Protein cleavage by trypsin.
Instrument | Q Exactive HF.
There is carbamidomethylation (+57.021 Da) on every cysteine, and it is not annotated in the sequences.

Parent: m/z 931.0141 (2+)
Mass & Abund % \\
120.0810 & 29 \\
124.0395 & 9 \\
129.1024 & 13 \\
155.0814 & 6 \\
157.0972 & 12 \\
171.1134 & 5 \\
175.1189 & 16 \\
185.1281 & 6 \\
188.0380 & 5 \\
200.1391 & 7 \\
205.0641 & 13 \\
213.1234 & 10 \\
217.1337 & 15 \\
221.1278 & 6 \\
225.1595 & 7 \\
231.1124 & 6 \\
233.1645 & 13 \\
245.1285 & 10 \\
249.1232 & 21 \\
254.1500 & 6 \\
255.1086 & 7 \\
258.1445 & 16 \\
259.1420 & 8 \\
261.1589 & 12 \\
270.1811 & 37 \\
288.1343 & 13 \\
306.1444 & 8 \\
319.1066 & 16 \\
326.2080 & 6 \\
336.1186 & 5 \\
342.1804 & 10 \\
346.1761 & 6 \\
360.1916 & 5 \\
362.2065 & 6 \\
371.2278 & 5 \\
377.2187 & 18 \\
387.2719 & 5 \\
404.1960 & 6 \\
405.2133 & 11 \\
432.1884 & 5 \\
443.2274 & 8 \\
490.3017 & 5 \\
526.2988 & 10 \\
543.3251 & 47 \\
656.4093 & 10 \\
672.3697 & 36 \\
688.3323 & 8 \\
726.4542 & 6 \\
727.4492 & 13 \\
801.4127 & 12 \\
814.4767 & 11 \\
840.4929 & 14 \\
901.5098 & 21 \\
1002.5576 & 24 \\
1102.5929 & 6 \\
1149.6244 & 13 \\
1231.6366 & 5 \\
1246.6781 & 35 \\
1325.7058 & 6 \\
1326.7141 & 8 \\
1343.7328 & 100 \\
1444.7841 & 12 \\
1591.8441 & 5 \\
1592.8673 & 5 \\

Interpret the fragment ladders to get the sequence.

The precursor's neutral mass is 1860.014 Da, given m/z 931.0141 and charge 2+.

Beginning at water plus a proton (19.018), read the y ions from the C-terminus:
y1 175.1189: +156.1011 = R
y 543.3251: +368.2062 = an unresolved gap
y 656.4093: +113.0842 = L/I
y 727.4492: +71.0399 = A
y 814.4767: +87.0275 = S
y 901.5098: +87.0331 = S
y 1002.5576: +101.0478 = T
y 1149.6244: +147.0668 = F
y 1246.6781: +97.0537 = P
y 1343.7328: +97.0547 = P
y 1444.7841: +101.0513 = T
y 1591.8441: +147.0600 = F
Gap from the last y ion to MH+: 269.18 = tentatively L/I + R, order unknown

We read the b series from the N-terminus, starting from a proton (1.007):
b 157.0972: +156.0899 = tentatively R, or G + V, order unknown
b 270.1811: +113.0839 = L/I

Partial sequence: (156.0899 Da)LFTPPFTSSAL(368.2062 Da)R. Any L could be I.

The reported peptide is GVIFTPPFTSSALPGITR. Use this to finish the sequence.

GV weighs 156.090, for the gap of 156.0899.
PGIT weighs 368.206, for the gap of 368.2062.
The peptide's calculated mass is 1860.015 Da.

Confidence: almost certain, 99%
Peak labels: y13+ = 1343.7328 | y5+ = 543.3251 | b3+ = 270.1811 | y13++ = 672.3697 | y12+ = 1246.6781 | immonium F = 120.0810 | y10+ = 1002.5576 | y9+ = 901.5098 | int. FT = 249.1232 | y1+ = 175.1189 | int. PF-CO = 217.1337 | y11+ = 1149.6244 | int. IF-CO = 233.1645 | a2+ = 129.1024 | y7+ = 727.4492 | b2+ = 157.0972 | int. IF = 261.1589 | y14+ = 1444.7841 | y8+ = 814.4767 | int. PF = 245.1285 | int. PPF = 342.1804 | y5-NH3+ = 526.2988 | y6+ = 656.4093 | y13-NH3+ = 1326.7141 | int. FTPP = 443.2274 | y2-NH3+ = 259.1420 | int. IFT = 362.2065 | int. PG = 155.0814 | int. FT-H2O = 231.1124 | int. AL = 185.1281 | int. FTP = 346.1761 | int. FT-CO = 221.1278 | y15+ = 1591.8441 | int. GI = 171.1134